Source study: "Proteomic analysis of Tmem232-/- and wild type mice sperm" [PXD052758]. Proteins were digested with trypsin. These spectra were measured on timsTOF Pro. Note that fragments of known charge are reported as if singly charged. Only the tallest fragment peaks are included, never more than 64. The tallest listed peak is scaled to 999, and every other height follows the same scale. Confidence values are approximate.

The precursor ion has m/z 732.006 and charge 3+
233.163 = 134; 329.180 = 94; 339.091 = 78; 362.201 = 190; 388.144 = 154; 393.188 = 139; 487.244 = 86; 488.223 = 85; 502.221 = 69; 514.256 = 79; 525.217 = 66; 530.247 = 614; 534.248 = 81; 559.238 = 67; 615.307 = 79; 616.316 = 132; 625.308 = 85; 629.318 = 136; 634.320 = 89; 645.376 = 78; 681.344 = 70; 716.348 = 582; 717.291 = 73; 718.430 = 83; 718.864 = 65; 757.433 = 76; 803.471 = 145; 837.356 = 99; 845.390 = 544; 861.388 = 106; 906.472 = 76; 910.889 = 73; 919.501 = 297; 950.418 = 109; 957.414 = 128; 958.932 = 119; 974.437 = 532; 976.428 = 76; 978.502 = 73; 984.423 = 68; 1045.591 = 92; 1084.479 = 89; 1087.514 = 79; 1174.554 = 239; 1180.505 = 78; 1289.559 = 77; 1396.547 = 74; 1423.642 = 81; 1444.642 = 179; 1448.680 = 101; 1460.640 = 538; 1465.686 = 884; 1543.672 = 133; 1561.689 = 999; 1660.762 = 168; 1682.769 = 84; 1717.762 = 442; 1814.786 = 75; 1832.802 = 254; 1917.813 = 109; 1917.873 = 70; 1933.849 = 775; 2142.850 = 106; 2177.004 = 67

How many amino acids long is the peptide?
The peptide has 20 residues.

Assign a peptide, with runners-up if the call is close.
FLTDGVTGNDSLEESVHSMR, probability 99%

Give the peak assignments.
1561.689 y14, 1933.849 y18, 530.247 y4, 716.348 y6, 845.390 y7, 1460.640 y13, 974.437 y8, 1717.762 y16, 1832.802 y17, 1174.554 y10, 362.201 b3, 1660.762 y15, 388.144 internal TGND, 393.188 y3, 629.318 y5, 233.163 a2, 1543.672 y14-H2O, 957.414 y8-NH3, 958.932 y18-NH3 2+, 534.248 b5, 615.307 b6-H2O, 1087.514 y9, 1289.559 y11, 1814.786 y17-H2O